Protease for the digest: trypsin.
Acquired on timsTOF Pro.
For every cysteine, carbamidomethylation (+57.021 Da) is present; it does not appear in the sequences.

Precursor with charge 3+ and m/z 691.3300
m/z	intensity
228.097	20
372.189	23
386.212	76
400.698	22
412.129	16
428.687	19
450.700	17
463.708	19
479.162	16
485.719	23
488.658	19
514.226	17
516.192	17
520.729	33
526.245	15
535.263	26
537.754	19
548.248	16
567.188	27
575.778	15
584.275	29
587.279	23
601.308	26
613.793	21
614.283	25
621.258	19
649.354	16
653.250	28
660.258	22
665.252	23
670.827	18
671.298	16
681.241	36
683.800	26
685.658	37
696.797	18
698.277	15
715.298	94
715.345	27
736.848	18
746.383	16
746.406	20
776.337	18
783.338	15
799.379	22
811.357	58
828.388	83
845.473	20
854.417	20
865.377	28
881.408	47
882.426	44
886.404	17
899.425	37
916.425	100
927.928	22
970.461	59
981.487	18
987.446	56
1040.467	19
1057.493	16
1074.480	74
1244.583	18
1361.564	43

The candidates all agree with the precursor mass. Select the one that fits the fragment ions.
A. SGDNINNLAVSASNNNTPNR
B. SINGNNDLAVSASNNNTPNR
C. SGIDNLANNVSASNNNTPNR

Which one? B, SINGNNDLAVSASNNNTPNR.

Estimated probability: 99%
Fragment assignments:
- y3, 386.212
- y5, 601.308
- y6, 715.345
- y8, 916.425
- y9, 987.446
- y10, 1074.480
- y10(2+), 537.754
- y11(2+), 587.279
- y12, 1244.583
- y14(2+), 736.848
- b4, 372.189
- b7, 715.298
- b8, 828.388
- b9, 899.425
- y5-17, 584.275
- y9-17(2+), 485.719
- y12-18(2+), 613.793
- y12-17(2+), 614.283
- y13-17(2+), 670.827
- y18-17(2+), 927.928
- b7-17, 698.277
- b8-17, 811.357
- b9-18, 881.408
- parent-17(3+), 685.658